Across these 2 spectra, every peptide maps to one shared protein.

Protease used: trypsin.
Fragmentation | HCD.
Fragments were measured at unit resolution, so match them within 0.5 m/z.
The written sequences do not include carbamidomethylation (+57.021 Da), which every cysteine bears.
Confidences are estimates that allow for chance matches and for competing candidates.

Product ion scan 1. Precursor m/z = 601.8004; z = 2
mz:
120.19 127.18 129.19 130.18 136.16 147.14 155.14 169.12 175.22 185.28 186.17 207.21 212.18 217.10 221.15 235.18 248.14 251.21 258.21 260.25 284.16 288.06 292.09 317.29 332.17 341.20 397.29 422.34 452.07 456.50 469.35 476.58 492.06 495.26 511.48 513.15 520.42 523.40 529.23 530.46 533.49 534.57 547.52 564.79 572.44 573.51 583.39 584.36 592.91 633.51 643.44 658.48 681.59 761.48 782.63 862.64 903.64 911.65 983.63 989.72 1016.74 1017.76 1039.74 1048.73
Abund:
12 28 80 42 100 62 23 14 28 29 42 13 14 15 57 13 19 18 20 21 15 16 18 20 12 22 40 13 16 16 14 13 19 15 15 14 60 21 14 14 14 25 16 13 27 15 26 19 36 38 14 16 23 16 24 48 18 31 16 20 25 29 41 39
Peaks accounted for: y(1) 147.14, y(2) 260.25, y(3) 397.29, y(4) 534.57, y(5) 681.59, y(6) 782.63, y(7) 911.65, y(7)^2+ 456.50, y(8)^2+ 492.06, y(9) 1039.74, y(9)^2+ 520.42, b(2) 221.15, y(1)-H2O 129.19, precursor-H2O^2+ 592.91, imm(F) 120.19
Assignment: YGAETFHHLK
Probability correct: 0.99
Other possibilities: nothing close

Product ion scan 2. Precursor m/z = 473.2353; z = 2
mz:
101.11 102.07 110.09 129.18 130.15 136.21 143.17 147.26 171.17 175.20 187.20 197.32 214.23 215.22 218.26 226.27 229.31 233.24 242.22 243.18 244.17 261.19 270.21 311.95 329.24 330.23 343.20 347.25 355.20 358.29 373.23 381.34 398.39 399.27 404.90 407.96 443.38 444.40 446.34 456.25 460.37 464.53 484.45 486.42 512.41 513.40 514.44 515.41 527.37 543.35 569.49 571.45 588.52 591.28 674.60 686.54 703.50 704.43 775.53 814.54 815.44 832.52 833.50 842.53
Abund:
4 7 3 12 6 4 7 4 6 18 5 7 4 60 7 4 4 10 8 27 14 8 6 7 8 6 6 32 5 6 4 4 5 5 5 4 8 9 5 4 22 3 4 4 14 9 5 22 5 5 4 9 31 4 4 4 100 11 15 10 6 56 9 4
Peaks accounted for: y(1) 175.20, y(3) 347.25, y(4) 460.37, y(5) 588.52, y(6) 703.50, y(7) 832.52, b(2) 243.18, b(3) 358.29, b(4) 486.42, y(3)-H2O 329.24, y(4)-NH3 443.38, y(7)-H2O 814.54, a(2) 215.22, a(5) or y(5)-NH3 571.45, y(6) 13C 704.43, y(7) 13C 833.50
Assignment: IEDQLGDR
Probability correct: 0.99
Other possibilities: nothing close

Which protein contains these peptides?
Enolase (eno, Q9RR60).

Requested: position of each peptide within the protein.
YGAETFHHLK (179-188), IEDQLGDR (405-412).

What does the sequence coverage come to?
They cover 18 of 422 residues (4%).